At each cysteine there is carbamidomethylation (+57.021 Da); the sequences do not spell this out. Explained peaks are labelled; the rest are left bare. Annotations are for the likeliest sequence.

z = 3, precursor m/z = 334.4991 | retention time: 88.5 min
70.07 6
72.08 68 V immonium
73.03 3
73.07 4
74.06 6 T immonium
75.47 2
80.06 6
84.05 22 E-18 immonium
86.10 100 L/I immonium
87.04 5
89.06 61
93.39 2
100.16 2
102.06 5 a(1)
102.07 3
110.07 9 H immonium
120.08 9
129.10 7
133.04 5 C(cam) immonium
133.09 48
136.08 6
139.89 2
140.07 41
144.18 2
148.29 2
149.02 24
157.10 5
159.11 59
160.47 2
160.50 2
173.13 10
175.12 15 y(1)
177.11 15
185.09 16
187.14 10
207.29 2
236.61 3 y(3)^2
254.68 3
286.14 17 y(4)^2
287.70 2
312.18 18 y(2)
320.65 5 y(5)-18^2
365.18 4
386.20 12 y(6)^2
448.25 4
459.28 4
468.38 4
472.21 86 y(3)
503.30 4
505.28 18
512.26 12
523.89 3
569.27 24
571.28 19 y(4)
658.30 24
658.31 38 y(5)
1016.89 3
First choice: ETLSVCHR [0.99]
PTMs: only the fixed ones
Formula: C40H68N14O14S
Theoretical neutral mass: 1000.4760 Da
Mass error: -0.5 ppm
Intensity explained: 48%
Bond coverage: 6 of 7
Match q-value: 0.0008
Observed mass: 1000.475 Da
Order not fixed by the main ion series: E1-T2

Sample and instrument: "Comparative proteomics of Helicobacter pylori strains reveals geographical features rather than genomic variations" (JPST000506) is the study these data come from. Protease for the digest: trypsin.